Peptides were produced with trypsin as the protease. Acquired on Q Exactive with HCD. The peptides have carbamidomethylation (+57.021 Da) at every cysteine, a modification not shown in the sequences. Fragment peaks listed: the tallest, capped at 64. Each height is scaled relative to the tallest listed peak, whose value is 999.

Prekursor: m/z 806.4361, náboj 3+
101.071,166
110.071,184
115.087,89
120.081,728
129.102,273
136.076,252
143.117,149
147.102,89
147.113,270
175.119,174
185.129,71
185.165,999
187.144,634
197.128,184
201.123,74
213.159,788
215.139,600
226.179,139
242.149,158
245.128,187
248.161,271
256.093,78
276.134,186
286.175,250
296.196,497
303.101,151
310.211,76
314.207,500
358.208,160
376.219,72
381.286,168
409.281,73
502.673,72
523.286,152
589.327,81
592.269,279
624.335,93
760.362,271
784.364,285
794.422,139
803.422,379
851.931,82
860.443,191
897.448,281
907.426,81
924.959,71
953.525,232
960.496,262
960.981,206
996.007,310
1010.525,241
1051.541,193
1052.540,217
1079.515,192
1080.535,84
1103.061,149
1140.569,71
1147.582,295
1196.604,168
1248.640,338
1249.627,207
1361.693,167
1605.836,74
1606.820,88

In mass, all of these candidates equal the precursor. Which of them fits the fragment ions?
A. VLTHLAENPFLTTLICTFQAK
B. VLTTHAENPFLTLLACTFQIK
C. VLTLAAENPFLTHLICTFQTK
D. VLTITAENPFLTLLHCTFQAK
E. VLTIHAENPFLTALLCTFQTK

C = VLTLAAENPFLTHLICTFQTK. Series b and y, matched ions: 5 for A, 5 for B, 20 for C, 6 for D and 13 for E.

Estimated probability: 99%
Fragment matches: 147.11 y1, 248.16 y2, 376.22 y3, 523.29 y4, 624.34 y5, 784.36 y6, 897.45 y7, 1010.53 y8, 1147.58 y9, 1248.64 y10, 1605.84 y13, 803.42 y13(2+), 860.44 y14(2+), 924.96 y15(2+), 960.50 y16(2+), 996.01 y17(2+), 1052.54 y18(2+), 1103.06 y19(2+), 213.16 b2, 314.21 b3, 129.10 y1-18, 358.21 y3-18, 794.42 y13-18(2+), 851.93 y14-17(2+), 296.20 b3-18, 409.28 b4-18, 185.17 a2, 185.13 int(LA), 187.14 int(LT-28), 197.13 int(LT-18), 215.14 int(LT), 245.13 int(PF), 276.13 int(FQ), 286.18 int(TLA), 101.07 imm. Q, 110.07 imm. H, 120.08 imm. F